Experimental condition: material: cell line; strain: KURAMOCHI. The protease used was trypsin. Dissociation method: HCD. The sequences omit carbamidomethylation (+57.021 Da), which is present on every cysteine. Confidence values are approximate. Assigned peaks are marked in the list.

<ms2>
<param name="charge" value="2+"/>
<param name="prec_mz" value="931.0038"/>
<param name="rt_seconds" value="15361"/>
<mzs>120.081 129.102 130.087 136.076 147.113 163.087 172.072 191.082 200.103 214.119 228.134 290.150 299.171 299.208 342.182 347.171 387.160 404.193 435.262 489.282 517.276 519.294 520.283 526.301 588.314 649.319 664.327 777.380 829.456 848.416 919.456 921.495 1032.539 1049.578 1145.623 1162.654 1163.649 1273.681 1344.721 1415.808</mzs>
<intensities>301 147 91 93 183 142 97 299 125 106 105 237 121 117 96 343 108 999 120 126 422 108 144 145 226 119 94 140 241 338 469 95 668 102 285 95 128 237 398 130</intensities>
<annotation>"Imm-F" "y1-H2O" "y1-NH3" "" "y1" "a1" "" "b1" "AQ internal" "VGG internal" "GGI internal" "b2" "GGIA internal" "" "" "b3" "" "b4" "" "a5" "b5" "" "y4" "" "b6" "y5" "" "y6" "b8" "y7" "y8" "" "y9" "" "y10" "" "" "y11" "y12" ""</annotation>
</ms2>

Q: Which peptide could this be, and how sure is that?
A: [Carbamyl]-FVGGIAQIIAAQEEMLK, confident, 99%